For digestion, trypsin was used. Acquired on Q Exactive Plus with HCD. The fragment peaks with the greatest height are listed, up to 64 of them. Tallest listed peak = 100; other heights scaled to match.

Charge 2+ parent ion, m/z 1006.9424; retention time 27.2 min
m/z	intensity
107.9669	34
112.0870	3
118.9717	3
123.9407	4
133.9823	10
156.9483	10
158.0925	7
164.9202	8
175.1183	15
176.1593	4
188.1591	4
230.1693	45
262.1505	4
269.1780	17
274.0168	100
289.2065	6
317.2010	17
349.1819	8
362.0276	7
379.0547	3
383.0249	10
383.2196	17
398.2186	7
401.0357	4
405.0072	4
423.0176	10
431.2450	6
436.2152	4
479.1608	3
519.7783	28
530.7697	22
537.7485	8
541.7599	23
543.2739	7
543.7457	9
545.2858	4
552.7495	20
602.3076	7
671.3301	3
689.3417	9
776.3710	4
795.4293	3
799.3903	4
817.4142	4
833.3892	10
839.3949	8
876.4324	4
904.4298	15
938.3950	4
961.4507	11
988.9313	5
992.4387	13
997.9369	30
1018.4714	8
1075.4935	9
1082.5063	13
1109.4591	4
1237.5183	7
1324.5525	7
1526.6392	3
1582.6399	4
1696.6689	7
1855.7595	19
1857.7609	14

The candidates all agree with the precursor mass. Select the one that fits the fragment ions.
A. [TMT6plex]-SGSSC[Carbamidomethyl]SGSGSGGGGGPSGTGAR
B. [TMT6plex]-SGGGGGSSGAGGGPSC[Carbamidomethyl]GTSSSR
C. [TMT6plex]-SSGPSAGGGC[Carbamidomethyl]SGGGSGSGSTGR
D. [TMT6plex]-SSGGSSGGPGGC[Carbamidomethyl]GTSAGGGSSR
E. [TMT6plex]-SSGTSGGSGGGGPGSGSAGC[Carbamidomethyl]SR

Selected: B, [TMT6plex]-SGGGGGSSGAGGGPSC[Carbamidomethyl]GTSSSR. b and y ions matched: 4 for A, 20 for B, 3 for C, 5 for D and 5 for E.

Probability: 99%
Peak labels: 112.0870 -> Imm-R-NH3, 158.0925 -> y_1-NH3, 175.1183 -> y_1, 230.1693 -> tag ion, 262.1505 -> y_2, 289.2065 -> a_1, 317.2010 -> b_1, 349.1819 -> y_3, 431.2450 -> b_3, 436.2152 -> y_4, 545.2858 -> b_5, 602.3076 -> b_6, 671.3301 -> b_7-H2O, 689.3417 -> b_7, 776.3710 -> b_8, 833.3892 -> b_9, 876.4324 -> a_10, 904.4298 -> b_10, 938.3950 -> y_9, 961.4507 -> b_11, 997.9369 -> parent-H2O++, 1018.4714 -> b_12, 1075.4935 -> b_13, 1109.4591 -> y_12, 1237.5183 -> y_14, 1324.5525 -> y_15, 1582.6399 -> y_19